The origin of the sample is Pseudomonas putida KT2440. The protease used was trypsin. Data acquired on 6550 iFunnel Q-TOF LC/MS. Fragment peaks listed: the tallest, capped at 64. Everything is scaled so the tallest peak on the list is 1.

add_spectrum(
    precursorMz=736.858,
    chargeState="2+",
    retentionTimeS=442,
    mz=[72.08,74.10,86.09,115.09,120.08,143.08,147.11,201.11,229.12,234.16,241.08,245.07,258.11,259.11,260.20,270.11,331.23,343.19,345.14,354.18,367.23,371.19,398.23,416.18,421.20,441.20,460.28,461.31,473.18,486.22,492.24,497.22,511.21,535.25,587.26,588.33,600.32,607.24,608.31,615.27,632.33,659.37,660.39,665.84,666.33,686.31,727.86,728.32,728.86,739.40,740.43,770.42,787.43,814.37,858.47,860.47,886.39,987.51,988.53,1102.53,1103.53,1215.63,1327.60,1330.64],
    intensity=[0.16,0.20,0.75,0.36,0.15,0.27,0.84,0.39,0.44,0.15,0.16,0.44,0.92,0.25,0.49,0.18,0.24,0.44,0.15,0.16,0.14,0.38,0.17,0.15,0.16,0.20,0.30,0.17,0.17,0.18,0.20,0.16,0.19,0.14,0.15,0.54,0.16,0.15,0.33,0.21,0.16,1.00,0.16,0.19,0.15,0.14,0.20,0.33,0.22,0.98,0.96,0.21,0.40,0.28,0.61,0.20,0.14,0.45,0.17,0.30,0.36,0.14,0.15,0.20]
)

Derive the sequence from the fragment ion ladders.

The precursor ion at m/z 736.858 carries charge 2+, so its neutral mass is 1471.701 Da.

y series read C-terminus first; origin at water plus a proton (19.018):
y1 147.11: +128.09 = K
y2 260.20: +113.09 = L/I
y3 331.23: +71.03 = A
y4 460.28: +129.05 = E
y5 588.33: +128.05 = Q
y6 659.37: +71.04 = A
y7 787.43: +128.06 = Q
y8 858.47: +71.04 = A
y9 987.51: +129.04 = E
y10 1102.53: +115.02 = D
y11 1215.63: +113.10 = L/I
y12 1330.64: +115.01 = D
Last y -> MH+ (whole peptide): 142.07 = a gap consistent with A + A

From a start of one proton (1.007), the b ions read from the N-terminal end:
b2 143.08: +142.07 = a gap consistent with A + A
b3 258.11: +115.03 = D
b4 371.19: +113.08 = L/I
b5 486.22: +115.03 = D
b6 615.27: +129.05 = E
b7 686.31: +71.04 = A
b8 814.37: +128.06 = Q

Combined: [142.07]DLDEAQAQEALK. These steps give only the mass of each gap. Any L could be I.

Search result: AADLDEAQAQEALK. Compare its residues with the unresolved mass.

AA accounts for the 142.07 gap (calc. 142.074).
Peptide mass: 1471.715 Da (calculated).

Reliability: high, 99%
Peaks accounted for:
* 86.09 = Imm-L/I
* 115.09 = a2
* 143.08 = b2
* 147.11 = y1
* 229.12 = int(DL)
* 245.07 = int(DE)
* 258.11 = b3
* 260.20 = y2
* 331.23 = y3
* 343.19 = a4
* 371.19 = b4
* 460.28 = y4
* 486.22 = b5
* 587.26 = a6
* 588.33 = y5
* 608.31 = y11 2+
* 615.27 = b6
* 659.37 = y6
* 686.31 = b7
* 727.86 = precursor-H2O 2+
* 787.43 = y7
* 814.37 = b8
* 858.47 = y8
* 987.51 = y9
* 1102.53 = y10
* 1103.53 = y10 iso1
* 1215.63 = y11
* 1330.64 = y12